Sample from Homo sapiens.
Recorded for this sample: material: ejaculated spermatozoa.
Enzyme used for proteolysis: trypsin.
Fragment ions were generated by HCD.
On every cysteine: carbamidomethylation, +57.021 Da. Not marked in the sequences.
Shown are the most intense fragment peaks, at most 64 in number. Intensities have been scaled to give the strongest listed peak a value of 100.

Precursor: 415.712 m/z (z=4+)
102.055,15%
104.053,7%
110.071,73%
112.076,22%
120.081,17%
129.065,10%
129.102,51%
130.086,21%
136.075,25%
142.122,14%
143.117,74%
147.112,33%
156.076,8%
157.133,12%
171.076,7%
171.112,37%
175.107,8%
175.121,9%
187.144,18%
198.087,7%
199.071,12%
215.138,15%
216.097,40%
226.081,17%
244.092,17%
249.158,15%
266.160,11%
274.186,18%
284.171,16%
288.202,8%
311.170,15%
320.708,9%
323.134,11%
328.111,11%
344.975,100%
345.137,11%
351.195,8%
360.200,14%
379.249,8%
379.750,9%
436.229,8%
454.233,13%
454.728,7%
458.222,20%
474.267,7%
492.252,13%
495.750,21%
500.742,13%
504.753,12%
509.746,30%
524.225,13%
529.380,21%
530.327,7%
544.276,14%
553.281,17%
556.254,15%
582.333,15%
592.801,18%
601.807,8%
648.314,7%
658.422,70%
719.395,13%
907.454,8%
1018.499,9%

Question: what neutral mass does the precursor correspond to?
1658.819 Da. Working: subtract the proton mass 1.00728 from the m/z, then multiply by 4.

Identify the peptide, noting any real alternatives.
ITNEPPTGMHANLHK
Confidence: 0.99

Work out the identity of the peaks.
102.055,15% imm. E
104.053,7% imm. M
110.071,73% imm. H
112.076,22% unknown
120.081,17% unknown
129.065,10% unknown
129.102,51% y1-H2O+
130.086,21% y1-NH3+
136.075,25% unknown
142.122,14% unknown
143.117,74% unknown
147.112,33% y1+
156.076,8% unknown
157.133,12% unknown
171.076,7% unknown
171.112,37% unknown
175.107,8% unknown
175.121,9% unknown
187.144,18% a2+
198.087,7% unknown
199.071,12% unknown
215.138,15% b2+
216.097,40% unknown
226.081,17% unknown
244.092,17% unknown
249.158,15% unknown
266.160,11% y2-H2O+
274.186,18% unknown
284.171,16% y2+
288.202,8% unknown
311.170,15% b3-H2O+
320.708,9% unknown
323.134,11% unknown
328.111,11% unknown
344.975,100% unknown
345.137,11% internal-TNE
351.195,8% unknown
360.200,14% y6++
379.249,8% unknown
379.750,9% unknown
436.229,8% internal-HANL
454.233,13% y8++
454.728,7% unknown
458.222,20% b4+
474.267,7% unknown
492.252,13% unknown
495.750,21% y9-H2O++
500.742,13% unknown
504.753,12% y9++
509.746,30% unknown
524.225,13% internal-PTGMH
529.380,21% unknown
530.327,7% unknown
544.276,14% y10-H2O++
553.281,17% y10++
556.254,15% unknown
582.333,15% y5+
592.801,18% y11-H2O++
601.807,8% y11++
648.314,7% unknown
658.422,70% unknown
719.395,13% y6+
907.454,8% y8+
1018.499,9% unknown

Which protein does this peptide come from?
Dynein axonemal heavy chain 9 (DNAH9, Q9NYC9), residues 4014 to 4028 (other genes whose proteins hold it: 1).